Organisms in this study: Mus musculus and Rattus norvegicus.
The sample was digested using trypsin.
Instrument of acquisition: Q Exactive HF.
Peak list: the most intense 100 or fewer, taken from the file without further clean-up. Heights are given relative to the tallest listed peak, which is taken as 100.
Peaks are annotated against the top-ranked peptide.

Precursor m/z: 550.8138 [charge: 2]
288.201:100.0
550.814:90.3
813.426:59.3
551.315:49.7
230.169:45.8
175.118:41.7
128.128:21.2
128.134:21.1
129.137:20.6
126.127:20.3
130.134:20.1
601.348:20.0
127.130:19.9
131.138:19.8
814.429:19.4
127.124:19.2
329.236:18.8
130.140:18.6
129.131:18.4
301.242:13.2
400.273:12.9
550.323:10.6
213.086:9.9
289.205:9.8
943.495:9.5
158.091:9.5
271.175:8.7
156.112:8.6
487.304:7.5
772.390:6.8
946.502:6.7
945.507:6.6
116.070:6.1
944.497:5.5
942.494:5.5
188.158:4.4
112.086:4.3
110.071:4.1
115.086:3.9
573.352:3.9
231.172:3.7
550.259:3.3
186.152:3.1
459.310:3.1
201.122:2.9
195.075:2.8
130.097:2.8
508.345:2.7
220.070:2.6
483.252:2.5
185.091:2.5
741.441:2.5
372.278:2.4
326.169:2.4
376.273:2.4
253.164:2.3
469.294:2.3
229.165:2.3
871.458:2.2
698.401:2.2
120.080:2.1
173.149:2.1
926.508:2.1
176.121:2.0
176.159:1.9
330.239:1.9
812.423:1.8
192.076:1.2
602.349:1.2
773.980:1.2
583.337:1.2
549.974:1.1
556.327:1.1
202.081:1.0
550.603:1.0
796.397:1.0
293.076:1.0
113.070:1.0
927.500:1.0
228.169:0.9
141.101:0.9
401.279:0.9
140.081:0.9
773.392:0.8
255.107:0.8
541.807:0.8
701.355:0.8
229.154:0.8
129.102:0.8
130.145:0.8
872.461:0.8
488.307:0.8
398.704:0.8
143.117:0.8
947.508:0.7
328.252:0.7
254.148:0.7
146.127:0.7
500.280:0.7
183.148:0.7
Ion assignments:
y1 175.118
y2 288.201
y4 500.280
y6 701.355
y7 772.390
b1 329.236
b2 400.273
b3 487.304
b4 601.348
b5 698.401
b6 813.426
b7 926.508
y1-17 158.091
y2-17 271.175
y4-17 483.252
b3-18 469.294
b4-18 583.337
b6-17 796.397
a1 301.242
a2 372.278
a3 459.310
a4 573.352
p-18(2+) 541.807
p(2+) 550.814
internal PD-28 185.091
internal SN 202.081
internal PD 213.086
internal PDL 326.169
immonium R-17 112.086
tag ion 230.169
reporter ion 126.127
reporter ion 127.124
reporter ion 127.130
reporter ion 128.128
reporter ion 128.134
reporter ion 129.131
reporter ion 129.137
reporter ion 130.134
reporter ion 130.140
reporter ion 130.145
reporter ion 131.138
y1 iso1 176.121
tag ion iso1 231.172
y2 iso1 289.205
b1 iso1 330.239
b2 iso1 401.279
b3 iso1 488.307
p(2+) iso1 551.315
b4 iso1 602.349
y7 iso1 773.392
b6 iso1 814.429
Peptide matches:
  (+229.16)-VASNPDLR (99%)
Precursor mass error: -5.3 ppm; Share of listed intensity explained: 85%; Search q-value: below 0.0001; Organism: Rattus norvegicus; Order not shown by the fragments: none